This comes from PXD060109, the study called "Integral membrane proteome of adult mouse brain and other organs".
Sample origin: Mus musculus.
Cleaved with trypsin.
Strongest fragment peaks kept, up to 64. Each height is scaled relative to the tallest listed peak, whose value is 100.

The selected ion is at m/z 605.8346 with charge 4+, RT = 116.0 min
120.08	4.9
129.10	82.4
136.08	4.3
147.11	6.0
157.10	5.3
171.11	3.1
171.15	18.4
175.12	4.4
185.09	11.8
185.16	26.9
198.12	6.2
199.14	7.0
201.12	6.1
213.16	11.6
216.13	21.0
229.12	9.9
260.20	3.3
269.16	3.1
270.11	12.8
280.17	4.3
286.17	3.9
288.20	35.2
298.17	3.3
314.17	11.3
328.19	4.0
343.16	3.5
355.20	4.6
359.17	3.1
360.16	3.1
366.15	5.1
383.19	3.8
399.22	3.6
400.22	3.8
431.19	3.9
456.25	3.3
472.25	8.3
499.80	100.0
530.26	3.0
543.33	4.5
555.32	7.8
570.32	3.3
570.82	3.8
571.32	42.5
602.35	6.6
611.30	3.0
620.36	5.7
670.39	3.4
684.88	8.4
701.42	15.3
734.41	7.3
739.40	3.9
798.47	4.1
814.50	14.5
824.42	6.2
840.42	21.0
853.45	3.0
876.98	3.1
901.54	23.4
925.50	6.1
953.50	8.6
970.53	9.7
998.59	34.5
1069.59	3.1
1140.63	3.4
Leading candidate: no confident match